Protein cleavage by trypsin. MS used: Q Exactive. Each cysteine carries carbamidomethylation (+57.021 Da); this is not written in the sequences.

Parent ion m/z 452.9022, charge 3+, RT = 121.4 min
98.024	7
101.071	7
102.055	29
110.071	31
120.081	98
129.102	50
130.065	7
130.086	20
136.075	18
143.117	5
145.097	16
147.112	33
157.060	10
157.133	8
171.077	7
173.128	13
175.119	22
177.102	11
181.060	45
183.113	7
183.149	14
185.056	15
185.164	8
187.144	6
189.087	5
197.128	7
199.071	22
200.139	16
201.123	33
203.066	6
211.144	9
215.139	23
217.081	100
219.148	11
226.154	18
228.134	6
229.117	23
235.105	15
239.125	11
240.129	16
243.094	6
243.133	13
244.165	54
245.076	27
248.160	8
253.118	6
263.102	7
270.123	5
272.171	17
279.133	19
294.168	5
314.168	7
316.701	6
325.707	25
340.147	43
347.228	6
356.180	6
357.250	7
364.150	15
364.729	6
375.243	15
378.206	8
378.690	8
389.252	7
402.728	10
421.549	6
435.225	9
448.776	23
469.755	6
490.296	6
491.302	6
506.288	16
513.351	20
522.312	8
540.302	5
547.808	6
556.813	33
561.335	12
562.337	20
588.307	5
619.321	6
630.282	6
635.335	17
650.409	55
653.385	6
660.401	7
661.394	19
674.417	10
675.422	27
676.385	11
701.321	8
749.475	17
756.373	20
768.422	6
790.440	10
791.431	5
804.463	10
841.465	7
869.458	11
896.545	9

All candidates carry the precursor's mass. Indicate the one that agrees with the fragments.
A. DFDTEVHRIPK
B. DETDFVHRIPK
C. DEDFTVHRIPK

Candidate B: DETDFVHRIPK. How many b and y ions does each candidate match? 11 for A, 13 for B and 10 for C.

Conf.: 99%
Peak labels: 102.06 imm(E) | 110.07 imm(H) | 120.08 imm(F) | 129.10 y1-H2O | 130.09 y1-NH3 | 147.11 y1 | 217.08 a2 | 226.15 y2-H2O | 244.17 y2 | 245.08 b2 | 325.71 y5++ | 357.25 y3 | 364.15 internal TDF | 375.24 y6++ | 448.78 y7++ | 506.29 y8++ | 513.35 y4 | 540.30 internal FVHR | 547.81 y9-H2O++ | 556.81 y9++ | 650.41 y5 | 749.48 y6 | 896.55 y7